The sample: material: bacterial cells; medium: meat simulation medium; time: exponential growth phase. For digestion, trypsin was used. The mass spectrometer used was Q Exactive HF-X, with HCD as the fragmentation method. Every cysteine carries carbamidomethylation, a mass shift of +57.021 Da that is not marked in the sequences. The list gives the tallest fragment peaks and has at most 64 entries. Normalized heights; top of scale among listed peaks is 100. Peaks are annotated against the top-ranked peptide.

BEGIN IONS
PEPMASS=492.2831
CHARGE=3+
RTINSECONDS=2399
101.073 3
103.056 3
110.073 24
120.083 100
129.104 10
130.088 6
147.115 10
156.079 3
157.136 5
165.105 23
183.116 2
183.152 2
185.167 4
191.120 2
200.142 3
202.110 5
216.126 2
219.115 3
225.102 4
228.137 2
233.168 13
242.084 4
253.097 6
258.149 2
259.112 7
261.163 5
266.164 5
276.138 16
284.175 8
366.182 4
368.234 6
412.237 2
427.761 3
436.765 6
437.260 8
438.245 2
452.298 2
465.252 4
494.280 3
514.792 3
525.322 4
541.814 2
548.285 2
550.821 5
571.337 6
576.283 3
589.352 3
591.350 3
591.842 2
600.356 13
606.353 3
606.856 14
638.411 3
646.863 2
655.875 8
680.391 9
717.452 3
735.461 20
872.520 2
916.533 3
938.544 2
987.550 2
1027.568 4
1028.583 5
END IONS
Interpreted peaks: 101.073: imm. Q, 110.073: imm. H, 120.083: imm. F, 129.104: y1-H2O, 130.088: y1-NH3, 147.115: y1, 200.142: internal QV-CO, 225.102: internal DH-CO, 228.137: internal QV, 253.097: internal DH, 259.112: b2-NH3, 266.164: y2-H2O, 276.138: b2, 284.175: y2, 366.182: internal LDH, 368.234: y6^2, 412.237: y3, 436.765: y7^2, 465.252: internal VLDH, 494.280: y8^2, 525.322: y4, 541.814: y9-H2O^2, 550.821: y9^2, 589.352: internal PLIQH, 591.350: y10-H2O^2, 591.842: y10-NH3^2, 600.356: y10^2, 638.411: y5, 655.875: y11-NH3^2, 735.461: y6, 872.520: y7, 987.550: y8
Best hit: FQVLDHPLIQHK (prob. 0.99)
Calculated monoisotopic mass: 1473.8092 Da
Intensity explained: 66%
Backbone bonds with an ion: 10 of 11
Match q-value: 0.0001
Precursor neutral mass: 1473.827 Da